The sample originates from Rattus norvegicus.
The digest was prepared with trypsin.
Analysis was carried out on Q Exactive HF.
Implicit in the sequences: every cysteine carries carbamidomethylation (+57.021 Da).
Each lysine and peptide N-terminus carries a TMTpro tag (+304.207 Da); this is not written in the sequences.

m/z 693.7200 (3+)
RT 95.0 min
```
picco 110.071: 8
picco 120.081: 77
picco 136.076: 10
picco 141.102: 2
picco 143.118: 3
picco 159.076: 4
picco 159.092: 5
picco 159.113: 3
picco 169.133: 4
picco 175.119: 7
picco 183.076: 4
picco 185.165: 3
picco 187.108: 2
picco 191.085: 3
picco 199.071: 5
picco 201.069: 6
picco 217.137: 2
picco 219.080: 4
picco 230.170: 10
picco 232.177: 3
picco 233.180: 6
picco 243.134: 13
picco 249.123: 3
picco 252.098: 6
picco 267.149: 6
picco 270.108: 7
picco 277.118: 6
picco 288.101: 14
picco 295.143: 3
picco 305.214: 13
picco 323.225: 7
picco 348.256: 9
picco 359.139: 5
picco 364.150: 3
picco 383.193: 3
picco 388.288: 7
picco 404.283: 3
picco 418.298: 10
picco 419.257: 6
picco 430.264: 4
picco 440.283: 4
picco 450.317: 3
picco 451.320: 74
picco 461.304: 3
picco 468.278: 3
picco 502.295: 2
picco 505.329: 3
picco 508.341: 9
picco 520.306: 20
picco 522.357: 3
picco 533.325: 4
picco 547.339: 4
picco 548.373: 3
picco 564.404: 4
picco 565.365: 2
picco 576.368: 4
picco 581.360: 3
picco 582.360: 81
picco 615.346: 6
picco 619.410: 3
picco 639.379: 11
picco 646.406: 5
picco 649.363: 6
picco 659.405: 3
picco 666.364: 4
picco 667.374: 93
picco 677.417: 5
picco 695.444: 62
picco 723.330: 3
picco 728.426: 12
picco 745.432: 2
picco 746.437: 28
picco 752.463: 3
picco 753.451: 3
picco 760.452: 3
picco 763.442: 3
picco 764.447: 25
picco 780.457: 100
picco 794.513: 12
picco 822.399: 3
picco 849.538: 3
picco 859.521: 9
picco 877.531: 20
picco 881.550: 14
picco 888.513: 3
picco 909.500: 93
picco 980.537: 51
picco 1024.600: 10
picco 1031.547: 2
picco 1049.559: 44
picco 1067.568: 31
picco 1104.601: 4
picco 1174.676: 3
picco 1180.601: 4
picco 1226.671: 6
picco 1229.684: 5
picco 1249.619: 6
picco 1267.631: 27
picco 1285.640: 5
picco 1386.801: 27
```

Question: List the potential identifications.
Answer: NTFLEASMSVIMK (confidence 0.99)

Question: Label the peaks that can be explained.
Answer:
  120.081 immonium F
  159.076 AS internal
  159.113 SV-CO internal
  187.108 SV internal
  191.085 SM-CO internal
  201.069 SM-H2O internal
  219.080 SM internal
  243.134 LE internal
  249.123 TF internal
  305.214 tag ion
  419.257 b1
  451.320 y1
  502.295 b2-H2O
  520.306 b2
  582.360 y2
  639.379 a3
  649.363 b3-H2O
  667.374 b3
  695.444 y3
  752.463 a4
  780.457 b4
  794.513 y4
  881.550 y5
  909.500 b5
  980.537 b6
  1049.559 b7-H2O
  1067.568 b7
  1180.601 b8-H2O
  1267.631 b9-H2O
  1285.640 b9

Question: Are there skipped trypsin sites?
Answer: No missed cleavages.